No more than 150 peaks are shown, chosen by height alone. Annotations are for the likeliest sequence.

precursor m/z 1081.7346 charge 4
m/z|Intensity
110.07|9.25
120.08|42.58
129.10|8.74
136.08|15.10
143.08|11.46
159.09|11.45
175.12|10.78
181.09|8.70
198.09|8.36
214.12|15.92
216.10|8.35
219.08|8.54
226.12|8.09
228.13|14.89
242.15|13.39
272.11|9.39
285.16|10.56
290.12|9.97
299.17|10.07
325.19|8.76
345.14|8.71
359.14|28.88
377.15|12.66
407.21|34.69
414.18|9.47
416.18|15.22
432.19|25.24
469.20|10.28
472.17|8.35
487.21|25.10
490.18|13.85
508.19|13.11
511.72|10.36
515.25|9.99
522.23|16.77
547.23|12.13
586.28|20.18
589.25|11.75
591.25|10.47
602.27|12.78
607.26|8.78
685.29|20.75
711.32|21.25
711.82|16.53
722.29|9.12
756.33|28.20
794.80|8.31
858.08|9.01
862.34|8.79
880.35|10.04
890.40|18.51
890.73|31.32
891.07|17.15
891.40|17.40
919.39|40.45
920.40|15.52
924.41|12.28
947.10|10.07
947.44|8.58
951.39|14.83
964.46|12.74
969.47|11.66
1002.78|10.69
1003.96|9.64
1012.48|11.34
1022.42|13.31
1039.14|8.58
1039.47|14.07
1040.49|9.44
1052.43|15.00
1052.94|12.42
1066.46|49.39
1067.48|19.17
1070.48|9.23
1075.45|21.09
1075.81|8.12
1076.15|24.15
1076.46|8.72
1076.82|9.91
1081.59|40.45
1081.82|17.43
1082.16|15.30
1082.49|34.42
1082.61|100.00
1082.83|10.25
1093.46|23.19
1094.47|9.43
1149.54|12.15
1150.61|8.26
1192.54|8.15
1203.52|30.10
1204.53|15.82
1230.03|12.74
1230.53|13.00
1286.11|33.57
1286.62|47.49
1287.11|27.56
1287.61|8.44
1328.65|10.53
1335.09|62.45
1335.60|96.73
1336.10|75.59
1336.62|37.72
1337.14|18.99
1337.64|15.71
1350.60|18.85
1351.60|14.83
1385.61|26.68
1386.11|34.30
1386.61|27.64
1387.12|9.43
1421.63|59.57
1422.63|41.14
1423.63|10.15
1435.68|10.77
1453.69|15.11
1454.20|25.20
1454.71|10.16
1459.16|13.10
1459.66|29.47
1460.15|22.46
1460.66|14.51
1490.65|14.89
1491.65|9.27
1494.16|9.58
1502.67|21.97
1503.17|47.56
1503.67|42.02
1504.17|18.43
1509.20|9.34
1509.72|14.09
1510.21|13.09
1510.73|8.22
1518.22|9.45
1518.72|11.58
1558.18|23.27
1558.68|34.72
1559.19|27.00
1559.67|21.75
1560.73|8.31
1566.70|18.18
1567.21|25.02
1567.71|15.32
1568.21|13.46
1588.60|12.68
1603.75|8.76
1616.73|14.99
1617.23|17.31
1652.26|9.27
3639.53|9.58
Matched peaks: 175.12: y1; 407.21: y3; 522.23: y4; 685.29: y5; 756.33: y6; 919.39: y7; 1066.46: y8; 1203.52: y9; 602.27: y9^2; 1350.60: y10; 1421.63: y11; 711.32: y11^2; 1052.43: y16^2; 1230.03: y19^2; 1335.09: y21^2; 890.40: y21^3; 1385.61: y22^2; 1459.16: y23^2; 1502.67: y24^2; 1566.70: y25^2; 290.12: b3; 377.15: b4; 508.19: b5; 607.26: b6; 722.29: b7; 880.35: b9; 951.39: b10; 1022.42: b11; 1093.46: b12; 1192.54: b13; 1494.16: y24-NH3^2; 1558.18: y25-NH3^2; 272.11: b3-H2O; 359.14: b4-H2O; 490.18: b5-H2O; 589.25: b6-H2O; 862.34: b9-H2O; 1075.45: b12-H2O; 143.08: int(AA); 198.09: int(QS-H2O); 214.12: int(AAA); 216.10: int(QS); 219.08: int(SM); 228.13: int(VQ); 242.15: int(QI); 285.16: int(AAAA); 299.17: int(AVQ); 325.19: int(PIN); 345.14: int(DSAA); 110.07: H immonium; 120.08: F immonium; 136.08: Y immonium; 711.82: y11^2+i; 890.73: y21^3+i; 891.07: y21^3+2i; 891.40: y21^3+3i; 920.40: y7+i; 1052.94: y16^2+i; 1067.48: y8+i; 1076.46: b12-H2O+i; 1230.53: y19^2+i; 1335.60: y21^2+i; 1336.10: y21^2+2i; 1351.60: y10+i; 1386.11: y22^2+i; 1386.61: y22^2+2i; 1387.12: y22^2+3i; 1422.63: y11+i; 1423.63: y11+2i; 1459.66: y23^2+i; 1460.15: y23^2+2i; 1460.66: y23^2+3i; 1503.17: y24^2+i; 1503.67: y24^2+2i; 1504.17: y24^2+3i; 1558.68: y25-NH3^2+i; 1559.19: y25-NH3^2+2i
Top candidate: MGTSMVDSAAAAVQSFTPINQIHQH[Oxidation]LC[Trioxidation]AFHFYAYDMTR (prob. 20%); else MGTSMVDSAAAAVQSFTPINQIH[Oxidation]QHLC[Trioxidation]AFHFYAYDMTR (prob. 20%)

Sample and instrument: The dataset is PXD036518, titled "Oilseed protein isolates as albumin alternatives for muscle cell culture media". Experimental condition: organism: Brassica napus; material: rapeseed protein isolate; extract: alkaline extraction, acid precipitation, soluble at pH 7.2, ultrafiltration 3 kDa. Protease for the digest: trypsin. The instrument was Orbitrap Exploris 480, and the fragmentation method was HCD.